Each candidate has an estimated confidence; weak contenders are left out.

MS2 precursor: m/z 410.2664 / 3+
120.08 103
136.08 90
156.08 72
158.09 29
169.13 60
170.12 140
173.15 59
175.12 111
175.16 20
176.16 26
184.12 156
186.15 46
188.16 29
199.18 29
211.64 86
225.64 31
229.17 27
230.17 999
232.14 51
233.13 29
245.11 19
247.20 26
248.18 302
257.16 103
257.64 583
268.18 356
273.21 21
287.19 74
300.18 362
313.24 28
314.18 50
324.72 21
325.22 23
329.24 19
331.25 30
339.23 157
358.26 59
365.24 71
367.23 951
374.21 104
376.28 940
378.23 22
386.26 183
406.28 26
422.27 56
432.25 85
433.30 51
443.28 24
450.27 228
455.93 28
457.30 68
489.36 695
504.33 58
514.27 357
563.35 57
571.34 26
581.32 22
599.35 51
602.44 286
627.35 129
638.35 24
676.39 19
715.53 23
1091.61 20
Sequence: [+42.0106]-MLNIILIK[+229.1629]
Certainty: probable, 90%
Chemical formula: C55[13C]4H106N11[15N]O13S; Theoretical neutral mass: 1227.7828 Da; Bonds covered: 4 of 7; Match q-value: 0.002; From protein: Isoform 4 of WD repeat and SOCS box-containing protein 1 (WSB1, Q9Y6I7-4); Residues: 1-8; Protein's organism: Homo sapiens; Precursor neutral mass: 1227.777 Da
Matched peaks:
376.28 → y1
489.36 → y2
602.44 → y3
715.53 → y4
358.26 → y4^2
514.27 → b4
627.35 → b5
230.17 → intact tag

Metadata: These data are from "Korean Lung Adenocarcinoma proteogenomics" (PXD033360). The sample derives from Homo sapiens. Recorded for this sample: material: lung tissue; clinical group: never-smoker lung adenocarcinoma without EGFR or ALK alteration; extract: tryptic peptides, high-pH reversed-phase fraction, global proteome; fraction: 20. The sample was digested using trypsin. Fragmentation by HCD; spectra measured on Q Exactive.